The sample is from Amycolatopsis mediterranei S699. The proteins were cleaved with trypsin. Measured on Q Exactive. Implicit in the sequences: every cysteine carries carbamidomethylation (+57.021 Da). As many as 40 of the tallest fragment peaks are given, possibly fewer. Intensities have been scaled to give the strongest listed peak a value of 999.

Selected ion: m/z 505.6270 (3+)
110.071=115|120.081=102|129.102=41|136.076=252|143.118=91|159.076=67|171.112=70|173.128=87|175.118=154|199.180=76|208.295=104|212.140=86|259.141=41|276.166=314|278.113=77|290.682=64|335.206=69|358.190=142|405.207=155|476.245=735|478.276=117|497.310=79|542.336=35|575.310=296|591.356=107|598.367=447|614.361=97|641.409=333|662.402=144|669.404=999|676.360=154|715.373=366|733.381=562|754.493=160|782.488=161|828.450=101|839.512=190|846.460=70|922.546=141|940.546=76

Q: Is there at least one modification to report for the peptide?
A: No reportable modification.

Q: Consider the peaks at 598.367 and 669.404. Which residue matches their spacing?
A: The residue matching the gap of 71.037 is alanine (A), residue mass 71.037.

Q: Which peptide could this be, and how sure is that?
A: RLGLTGALGTVAETR
Confidence in the match: near certain

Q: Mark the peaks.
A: 143.118 is int. LG-CO | 159.076 is int. TG | 171.112 is int. LG | 175.118 is y1 | 212.140 is b4-NH3++ | 259.141 is y2-NH3 | 276.166 is y2 | 290.682 is b6-H2O++ | 335.206 is b7++ | 358.190 is y7-H2O++ | 405.207 is y3 | 476.245 is y4 | 575.310 is y5 | 598.367 is b6 | 641.409 is a7 | 669.404 is b7 | 676.360 is y6 | 715.373 is y7-H2O | 733.381 is y7 | 754.493 is a8 | 782.488 is b8 | 828.450 is y8-H2O | 839.512 is b9 | 846.460 is y8 | 922.546 is b10-H2O | 940.546 is b10

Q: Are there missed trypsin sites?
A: The sequence shows 1: after R1.

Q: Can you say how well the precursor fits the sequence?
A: Theory gives m/z 505.6265; the error is then +1.0 ppm.